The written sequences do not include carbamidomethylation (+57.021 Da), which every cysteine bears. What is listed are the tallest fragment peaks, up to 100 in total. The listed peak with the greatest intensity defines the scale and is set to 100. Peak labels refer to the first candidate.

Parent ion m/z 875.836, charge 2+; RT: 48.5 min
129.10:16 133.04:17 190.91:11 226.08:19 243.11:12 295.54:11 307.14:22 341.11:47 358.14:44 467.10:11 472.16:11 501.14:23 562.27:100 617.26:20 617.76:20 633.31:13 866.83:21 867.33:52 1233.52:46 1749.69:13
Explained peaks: 307.14 y_2 +CK, 562.27 y_5 +PSA, 633.31 y_6 +A, 1233.52 y_12, 617.26 y_12++, 243.11 b_2 +QN, 358.14 b_3 +D, 129.10 y_1-H2O, 226.08 b_2-NH3, 341.11 b_3-NH3, 501.14 b_4-NH3, 866.83 precursor-H2O++, 867.33 precursor-NH3++, 133.04 Imm-C(cam), 617.76 y_12++ isotope
Top candidate: QNDCPDGSDEAPSACK (highly likely)
Mods: only the fixed ones
Elemental formula: C66H103N21O31S2
Matched intensity: 89%
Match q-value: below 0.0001
Neutral mass: 1749.657 Da

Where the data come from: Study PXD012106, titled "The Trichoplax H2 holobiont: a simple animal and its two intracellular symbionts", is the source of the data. Origin (species): Trichoplax sp. H2. Conditions of this sample: material: whole animals. Enzymatic digestion was performed using trypsin. Note that the data were acquired on Q Exactive with HCD fragmentation.